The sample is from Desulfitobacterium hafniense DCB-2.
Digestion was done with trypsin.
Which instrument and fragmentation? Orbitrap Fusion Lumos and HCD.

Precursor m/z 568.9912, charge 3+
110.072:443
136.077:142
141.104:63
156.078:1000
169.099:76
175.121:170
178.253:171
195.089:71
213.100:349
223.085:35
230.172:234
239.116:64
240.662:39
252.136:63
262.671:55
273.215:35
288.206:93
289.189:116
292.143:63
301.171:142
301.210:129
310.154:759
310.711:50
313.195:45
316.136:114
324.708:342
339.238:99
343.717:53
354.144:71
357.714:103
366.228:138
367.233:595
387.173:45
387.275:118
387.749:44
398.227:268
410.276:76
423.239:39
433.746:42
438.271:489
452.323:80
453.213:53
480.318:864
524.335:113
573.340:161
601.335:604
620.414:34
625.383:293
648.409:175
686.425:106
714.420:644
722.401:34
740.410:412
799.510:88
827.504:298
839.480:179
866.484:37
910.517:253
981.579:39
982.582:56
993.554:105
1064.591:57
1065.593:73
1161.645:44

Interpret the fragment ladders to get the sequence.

With m/z 568.9912 and charge 3+, the precursor has a neutral mass of 1703.952 Da.

y ions read from the C-terminal end; the starting point is water plus a proton (19.018):
y1 175.121: +156.103 = R
y2 288.206: +113.085 = L/I
y3 387.275: +99.069 = V
y4 524.335: +137.060 = H
y5 625.383: +101.048 = T
y6 740.410: +115.027 = D
y7 839.480: +99.070 = V
y8 910.517: +71.037 = A
From: last y ion; to: whole peptide (MH+); difference: 794.44 = unidentified residues

Start at 1.007 (a proton) and follow the b series from the N-terminus:
b1 367.233: +366.226 = H with the terminal +229.16
b2 480.318: +113.085 = L/I
b4 648.409: +168.091 = a gap (could be A + P, in either order)
b6 866.484: +218.075 = a gap (could be A + M(+15.99), or M + S, in either order)

Given the precursor mass, the b ion at 648.409 and the y ion at 910.517 break bonds that are 147.04 apart: M(+15.99)

That gives (+229.16)-HL<168.091>M(+15.99)AVDTHVLR; these steps do not settle the rest. L is written for L/I.

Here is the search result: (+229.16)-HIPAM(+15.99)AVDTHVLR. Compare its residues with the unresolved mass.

Gap 168.091 -> PA (168.090)
The peptide's calculated mass is 1703.934 Da.

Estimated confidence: confident
Ion assignments:
  110.072 immonium H
  141.104 internal PA-CO
  169.099 internal PA
  175.121 y1
  230.172 intact tag
  239.116 internal TH
  240.662 b2^2+
  262.671 y4^2+
  288.206 y2
  289.189 b3^2+
  313.195 y5^2+
  316.136 internal PAM(+15.99)
  324.708 b4^2+
  339.238 a1
  354.144 internal DTH
  367.233 b1
  387.173 internal PAM(+15.99)A
  387.275 y3
  398.227 b5^2+
  433.746 b6^2+
  452.323 a2
  453.213 internal VDTH
  480.318 b2
  524.335 y4
  620.414 a4
  625.383 y5
  648.409 b4
  722.401 y6-H2O
  740.410 y6
  839.480 y7
  866.484 b6
  910.517 y8
  993.554 y9-CH4SO
  1064.591 y10-CH4SO
  1065.593 y10-CH4SO isotope
  1161.645 y11-CH4SO